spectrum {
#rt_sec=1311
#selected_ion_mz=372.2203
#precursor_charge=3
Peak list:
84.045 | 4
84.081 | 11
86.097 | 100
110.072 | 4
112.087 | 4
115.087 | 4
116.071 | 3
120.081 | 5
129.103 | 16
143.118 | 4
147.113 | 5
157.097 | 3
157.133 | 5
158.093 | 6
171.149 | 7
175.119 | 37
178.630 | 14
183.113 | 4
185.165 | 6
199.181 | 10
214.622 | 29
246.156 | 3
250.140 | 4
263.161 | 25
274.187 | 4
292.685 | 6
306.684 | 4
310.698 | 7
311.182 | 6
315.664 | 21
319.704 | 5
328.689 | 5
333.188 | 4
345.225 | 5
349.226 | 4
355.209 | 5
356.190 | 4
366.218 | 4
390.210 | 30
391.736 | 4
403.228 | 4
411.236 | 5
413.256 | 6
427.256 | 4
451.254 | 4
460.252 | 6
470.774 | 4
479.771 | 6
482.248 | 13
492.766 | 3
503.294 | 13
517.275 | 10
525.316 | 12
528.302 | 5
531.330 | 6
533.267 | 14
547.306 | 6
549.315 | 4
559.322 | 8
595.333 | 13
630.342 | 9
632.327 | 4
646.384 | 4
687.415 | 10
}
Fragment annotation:
- y1, 175.119
- y3, 333.188
- y4, 390.210
- y5, 503.294
- y7, 687.415
- y9 2+, 479.771
- b3 2+, 214.622
- b4 2+, 250.140
- b5 2+, 306.684
- b7 2+, 391.736
- b8 2+, 427.256
- b9 2+, 470.774
- y1-NH3, 158.093
- b4-NH3, 482.248
- b5-NH3, 595.333
- prec-H2O 3+, 366.218
- imm. L/I, 86.097
- imm. R-NH3, 112.087
Leading candidate: RRDALLGASR [0.99]
Modified residues: none | Calculated monoisotopic mass: 1113.6367 Da | Error: +2.1 ppm | Intensity explained: 48% | Order not fixed by the main ion series: R2-D3

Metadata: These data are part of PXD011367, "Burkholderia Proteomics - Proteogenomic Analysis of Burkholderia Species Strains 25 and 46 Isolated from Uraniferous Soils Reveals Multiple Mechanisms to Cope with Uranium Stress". Taxonomy: Burkholderia sp. H5.7(2011). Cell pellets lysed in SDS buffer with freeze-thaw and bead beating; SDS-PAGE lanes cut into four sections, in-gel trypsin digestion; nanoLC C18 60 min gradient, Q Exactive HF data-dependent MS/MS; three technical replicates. Sample conditions: strain: SRS-46; genome: SAMN08567954; material: cells; treatment: untreated (no uranium); dose: 0 µM uranium; time: 1 day; medium: 4 M medium with 0.04% yeast extract. The peptides result from digestion with trypsin.